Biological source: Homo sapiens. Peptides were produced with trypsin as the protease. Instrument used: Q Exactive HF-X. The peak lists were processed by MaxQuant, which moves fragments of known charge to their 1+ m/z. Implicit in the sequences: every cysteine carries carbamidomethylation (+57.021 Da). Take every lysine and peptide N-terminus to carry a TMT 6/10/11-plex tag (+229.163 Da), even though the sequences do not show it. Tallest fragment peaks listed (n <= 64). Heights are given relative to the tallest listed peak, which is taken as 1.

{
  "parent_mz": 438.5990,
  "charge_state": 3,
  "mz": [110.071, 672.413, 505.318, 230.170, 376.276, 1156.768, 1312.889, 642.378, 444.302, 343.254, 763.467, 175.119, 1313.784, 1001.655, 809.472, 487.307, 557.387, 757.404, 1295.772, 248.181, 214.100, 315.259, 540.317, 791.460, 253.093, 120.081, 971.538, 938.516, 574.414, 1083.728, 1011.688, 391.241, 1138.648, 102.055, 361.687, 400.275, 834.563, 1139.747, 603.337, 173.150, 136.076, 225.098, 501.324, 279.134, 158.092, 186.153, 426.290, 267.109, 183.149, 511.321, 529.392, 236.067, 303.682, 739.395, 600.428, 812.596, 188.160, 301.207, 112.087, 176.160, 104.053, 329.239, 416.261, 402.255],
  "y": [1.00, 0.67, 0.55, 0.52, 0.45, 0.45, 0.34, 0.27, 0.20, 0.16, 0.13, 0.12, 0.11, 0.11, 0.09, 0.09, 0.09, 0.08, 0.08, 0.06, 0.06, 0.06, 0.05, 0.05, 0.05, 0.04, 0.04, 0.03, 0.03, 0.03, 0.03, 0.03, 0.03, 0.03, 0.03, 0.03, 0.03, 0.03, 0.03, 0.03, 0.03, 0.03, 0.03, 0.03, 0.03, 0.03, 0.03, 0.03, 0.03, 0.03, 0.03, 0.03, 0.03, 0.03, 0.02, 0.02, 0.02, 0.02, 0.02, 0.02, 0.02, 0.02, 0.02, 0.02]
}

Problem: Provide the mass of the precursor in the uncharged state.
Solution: The expression (m/z − 1.00728) × 3 evaluates to 1312.775 Da.

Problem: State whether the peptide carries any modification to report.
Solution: None to report.

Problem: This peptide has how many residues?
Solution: Residue count: 7.

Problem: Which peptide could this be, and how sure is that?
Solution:
- LTLDHEK (firm, 99%)

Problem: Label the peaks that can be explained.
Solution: 110.071 [immonium H] | 672.413 [b4+] | 505.318 [y2+] | 230.170 [cleaved tag] | 376.276 [y1+] | 642.378 [y3+] | 444.302 [b2+] | 343.254 [b1+] | 1313.784 [prec+] | 809.472 [b5+] | 487.307 [y2-H2O+] | 557.387 [b3+] | 757.404 [y4+] | 315.259 [a1+] | 791.460 [b5-H2O+] | 253.093 [int DH] | 971.538 [y6+] | 938.516 [b6+] | 102.055 [immonium E] | 225.098 [int DH-CO] | 426.290 [b2-H2O+] | 267.109 [int HE] | 529.392 [a3+] | 739.395 [y4-H2O+]

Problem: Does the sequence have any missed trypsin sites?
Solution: Zero missed sites.